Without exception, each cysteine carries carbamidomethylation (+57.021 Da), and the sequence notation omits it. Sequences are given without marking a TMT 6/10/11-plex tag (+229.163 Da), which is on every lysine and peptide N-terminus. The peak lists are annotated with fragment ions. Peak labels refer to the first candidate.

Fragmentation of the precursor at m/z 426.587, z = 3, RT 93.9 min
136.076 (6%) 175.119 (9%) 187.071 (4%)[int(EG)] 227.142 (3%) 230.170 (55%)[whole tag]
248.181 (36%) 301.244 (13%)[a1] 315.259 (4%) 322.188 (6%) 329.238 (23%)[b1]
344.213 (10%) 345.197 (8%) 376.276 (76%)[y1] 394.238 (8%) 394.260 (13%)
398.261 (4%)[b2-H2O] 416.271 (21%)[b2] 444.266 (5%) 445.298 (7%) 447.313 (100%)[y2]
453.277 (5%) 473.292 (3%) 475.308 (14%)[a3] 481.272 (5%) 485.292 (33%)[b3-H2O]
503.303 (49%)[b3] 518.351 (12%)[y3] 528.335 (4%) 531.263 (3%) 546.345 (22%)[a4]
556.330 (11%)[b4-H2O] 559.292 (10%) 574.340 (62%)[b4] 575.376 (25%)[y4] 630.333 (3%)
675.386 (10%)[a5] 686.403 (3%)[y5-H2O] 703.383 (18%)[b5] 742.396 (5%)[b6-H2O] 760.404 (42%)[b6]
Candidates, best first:
* VSSAEGAAK (0.99)
PTMs: only the fixed ones; Calculated mass: 1276.7393 Da; Intensity explained: 80%; Protein: Non-histone chromosomal protein HMG-14 (HMGN1, P05114); Residues: 6-14; Species: Homo sapiens; Measured neutral mass: 1276.739 Da

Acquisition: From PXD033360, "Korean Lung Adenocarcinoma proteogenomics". Biological source: Homo sapiens. Conditions of this sample: material: lung tissue; clinical group: never-smoker lung adenocarcinoma without EGFR or ALK alteration; extract: tryptic peptides, high-pH reversed-phase fraction, global proteome; fraction: 15. The digesting enzyme was trypsin. Instrument: Q Exactive, HCD.